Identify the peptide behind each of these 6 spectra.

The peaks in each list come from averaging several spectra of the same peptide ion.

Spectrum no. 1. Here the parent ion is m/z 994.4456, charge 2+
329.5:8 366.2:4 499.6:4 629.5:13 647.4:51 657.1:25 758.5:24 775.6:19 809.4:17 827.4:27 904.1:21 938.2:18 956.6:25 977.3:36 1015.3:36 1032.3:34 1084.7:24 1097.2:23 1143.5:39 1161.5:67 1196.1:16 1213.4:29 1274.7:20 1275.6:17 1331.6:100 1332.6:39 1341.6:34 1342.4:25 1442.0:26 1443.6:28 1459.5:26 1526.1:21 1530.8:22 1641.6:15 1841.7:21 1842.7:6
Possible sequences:
- AEEQAQGLEQEQGQDEAK | 99%
Calculated monoisotopic mass: 1986.8767 Da
Bonds covered: 11 of 17
Protein: Probable ubiquitin carboxyl-terminal hydrolase 2 (ubp2, Q9P3U0)
Protein positions: 747-764
Protein's organism: Schizosaccharomyces pombe
Peak assignments:
647.4	y6
657.1	b6
775.6	y7
809.4	b8-H2O
827.4	b8
904.1	y8
956.6	b9
1032.3	y9
1084.7	b10
1161.5	y10
1213.4	b11
1274.7	y11
1275.6	y11 iso1
1331.6	y12
1332.6	y12 iso1
1341.6	b12
1342.4	b12 iso1
1459.5	y13
1530.8	y14
1641.6	b15
1841.7	b17
1842.7	b17 iso1

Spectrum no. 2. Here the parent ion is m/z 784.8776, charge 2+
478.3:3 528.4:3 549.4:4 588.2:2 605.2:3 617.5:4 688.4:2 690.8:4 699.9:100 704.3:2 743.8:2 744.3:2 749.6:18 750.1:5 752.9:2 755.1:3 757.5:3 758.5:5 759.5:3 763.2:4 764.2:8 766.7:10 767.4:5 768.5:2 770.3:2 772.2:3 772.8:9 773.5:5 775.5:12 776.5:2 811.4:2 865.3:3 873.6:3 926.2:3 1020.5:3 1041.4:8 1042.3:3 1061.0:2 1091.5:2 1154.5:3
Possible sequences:
- GLPFIDDYVATDDK | 99%
Calculated monoisotopic mass: 1567.7406 Da
Bonds covered: 6 of 13
Protein: PAN2-PAN3 deadenylation complex catalytic subunit pan2 (pan2, Q09798)
Protein positions: 906-919
Protein's organism: Schizosaccharomyces pombe
Peak assignments:
478.3	y4
528.4	b5
549.4	y5
699.9	y12²⁺
758.5	b7
759.5	b7 iso1
811.4	y7
1020.5	b9
1041.4	y9
1042.3	y9 iso1
1091.5	b10
1154.5	y10

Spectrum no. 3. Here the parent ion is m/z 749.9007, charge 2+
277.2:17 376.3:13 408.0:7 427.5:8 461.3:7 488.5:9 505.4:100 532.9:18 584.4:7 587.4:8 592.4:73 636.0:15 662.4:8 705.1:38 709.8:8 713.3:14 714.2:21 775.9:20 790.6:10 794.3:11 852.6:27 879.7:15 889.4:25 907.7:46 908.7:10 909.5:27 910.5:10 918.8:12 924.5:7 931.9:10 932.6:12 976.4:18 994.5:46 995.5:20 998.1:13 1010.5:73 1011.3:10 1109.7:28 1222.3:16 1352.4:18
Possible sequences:
- FEIVTGFLSPFNK | 99%
Calculated monoisotopic mass: 1497.7868 Da
Bonds covered: 9 of 12
Protein: Uncharacterized membrane protein P22H7.04 (pi027, Q9C0W3)
Protein positions: 182-194
Protein's organism: Schizosaccharomyces pombe
Peak assignments:
277.2	b2
408.0	y3
461.3	a4
505.4	y4
592.4	y5
705.1	y6
794.3	b7
852.6	y7
889.4	b8-H2O
907.7	b8
908.7	b8 iso1
909.5	y8
910.5	y8 iso1
994.5	b9
995.5	b9 iso1
1010.5	y9
1109.7	y10

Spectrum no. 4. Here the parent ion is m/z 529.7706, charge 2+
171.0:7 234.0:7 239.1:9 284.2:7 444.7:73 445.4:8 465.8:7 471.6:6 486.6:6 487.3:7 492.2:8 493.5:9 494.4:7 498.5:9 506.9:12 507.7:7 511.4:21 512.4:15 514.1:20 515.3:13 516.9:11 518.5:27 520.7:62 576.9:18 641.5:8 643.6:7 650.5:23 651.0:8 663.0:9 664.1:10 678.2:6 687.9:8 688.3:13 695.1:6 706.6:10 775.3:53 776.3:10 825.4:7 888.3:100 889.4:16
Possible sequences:
- AVLSC[Carbamidomethyl]FFSK | 99%
Calculated monoisotopic mass: 1057.5267 Da
Bonds covered: 5 of 8
Protein: tRNA (32-2'-O)-methyltransferase regulator trm732 (trm732, O60081)
Protein positions: 1027-1035
Protein's organism: Schizosaccharomyces pombe
Peak assignments:
171.0	b2
234.0	y2
284.2	b3
444.7	y7²⁺
520.7	prec-H2O²⁺
678.2	b6
688.3	y5
775.3	y6
776.3	y6 iso1
825.4	b7
888.3	y7
889.4	y7 iso1

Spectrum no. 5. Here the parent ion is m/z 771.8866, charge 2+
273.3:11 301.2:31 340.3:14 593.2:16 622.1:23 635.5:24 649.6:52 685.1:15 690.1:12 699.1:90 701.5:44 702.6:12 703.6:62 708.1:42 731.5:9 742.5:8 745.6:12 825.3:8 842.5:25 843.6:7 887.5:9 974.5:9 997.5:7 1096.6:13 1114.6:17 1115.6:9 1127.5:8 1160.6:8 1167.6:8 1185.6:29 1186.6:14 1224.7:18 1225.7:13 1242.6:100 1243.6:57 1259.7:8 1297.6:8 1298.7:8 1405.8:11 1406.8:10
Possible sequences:
- HYGPNSADREGIVK | 99%
Calculated monoisotopic mass: 1541.7587 Da
Bonds covered: 9 of 13
Protein: Probable delta-1-pyrroline-5-carboxylate dehydrogenase (SPBC24C6.04, O74766)
Protein positions: 19-32
Protein's organism: Schizosaccharomyces pombe
Peak assignments:
273.3	a2
301.2	b2
340.3	b3-H2O
593.2	y11²⁺ or b11²⁺
622.1	y12²⁺
649.6	b12²⁺
699.1	b13²⁺
701.5	y6
702.6	y6 iso1
703.6	y13²⁺
825.3	b8-NH3
842.5	b8
843.6	b8 iso1
887.5	y8
974.5	y9
1127.5	b10
1185.6	y11
1186.6	y11 iso1
1224.7	y12-H2O
1225.7	y12-H2O iso1
1242.6	y12
1243.6	y12 iso1
1297.6	b12
1298.7	b12 iso1
1405.8	y13
1406.8	y13 iso1

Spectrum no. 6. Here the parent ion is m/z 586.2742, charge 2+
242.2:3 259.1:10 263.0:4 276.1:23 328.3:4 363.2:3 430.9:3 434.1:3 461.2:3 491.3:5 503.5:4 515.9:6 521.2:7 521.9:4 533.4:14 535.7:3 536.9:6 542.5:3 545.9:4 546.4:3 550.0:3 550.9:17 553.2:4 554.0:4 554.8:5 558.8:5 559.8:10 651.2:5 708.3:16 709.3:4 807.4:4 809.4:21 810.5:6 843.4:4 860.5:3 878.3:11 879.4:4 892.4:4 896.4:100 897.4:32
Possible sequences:
- FQSTGC[Carbamidomethyl]GSSLK | 99%
Calculated monoisotopic mass: 1170.5339 Da
Bonds covered: 6 of 10
Protein: Ribosome biogenesis protein ytm1 (ytm1, Q9URY0)
Protein positions: 137-147
Protein's organism: Schizosaccharomyces pombe
Peak assignments:
242.2	y2-H2O
259.1	b2-NH3
276.1	b2
363.2	b3
434.1	y4
491.3	y5
521.2	b5
651.2	y6
708.3	y7
709.3	y7 iso1
807.4	b8-H2O
809.4	y8
810.5	y8 iso1
878.3	y9-H2O
896.4	y9
897.4	y9 iso1

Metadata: The sample under study is from Schizosaccharomyces pombe. Peptides were fragmented with CID. The fragment scans are low resolution (about ±0.5 m/z).